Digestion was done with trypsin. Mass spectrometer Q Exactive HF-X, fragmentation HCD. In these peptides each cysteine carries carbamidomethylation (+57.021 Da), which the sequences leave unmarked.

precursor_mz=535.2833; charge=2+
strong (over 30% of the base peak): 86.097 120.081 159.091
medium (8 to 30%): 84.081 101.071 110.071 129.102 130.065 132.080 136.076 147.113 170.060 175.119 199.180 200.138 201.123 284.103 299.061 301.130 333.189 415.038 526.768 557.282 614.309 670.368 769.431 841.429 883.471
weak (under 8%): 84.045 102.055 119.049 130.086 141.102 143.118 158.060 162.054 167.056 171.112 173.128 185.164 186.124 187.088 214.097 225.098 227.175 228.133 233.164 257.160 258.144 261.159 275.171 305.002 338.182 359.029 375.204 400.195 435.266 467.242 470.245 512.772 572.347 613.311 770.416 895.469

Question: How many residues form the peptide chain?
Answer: Residue count: 8.

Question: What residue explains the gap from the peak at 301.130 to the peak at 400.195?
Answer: The observed gap, 99.065, agrees with the residue mass of valine (V), 99.068.

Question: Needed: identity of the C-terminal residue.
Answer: K (lysine).

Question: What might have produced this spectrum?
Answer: WNVLSHWK
ID confidence: 99%
Competing matches: n/a

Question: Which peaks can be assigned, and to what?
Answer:
| m/z | ion |
|---|---|
| 84.08 | imm. K-NH3 |
| 86.10 | imm. L/I |
| 110.07 | imm. H |
| 129.10 | y1-H2O |
| 130.09 | y1-NH3 |
| 147.11 | y1 |
| 159.09 | imm. W |
| 173.13 | int. LS-CO |
| 201.12 | int. LS |
| 225.10 | int. SH |
| 284.10 | b2-NH3 |
| 301.13 | b2 |
| 333.19 | y2 |
| 338.18 | int. LSH |
| 400.20 | b3 |
| 470.25 | y3 |
| 526.77 | precursor-NH3^2 |
| 557.28 | y4 |
| 670.37 | y5 |
| 769.43 | y6 |
| 883.47 | y7 |

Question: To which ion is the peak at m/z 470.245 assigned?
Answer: The peak at m/z 470.245 is assigned to y3, which represents the last 3 residues (HWK), charge 1+.

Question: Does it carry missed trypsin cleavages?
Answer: There are none.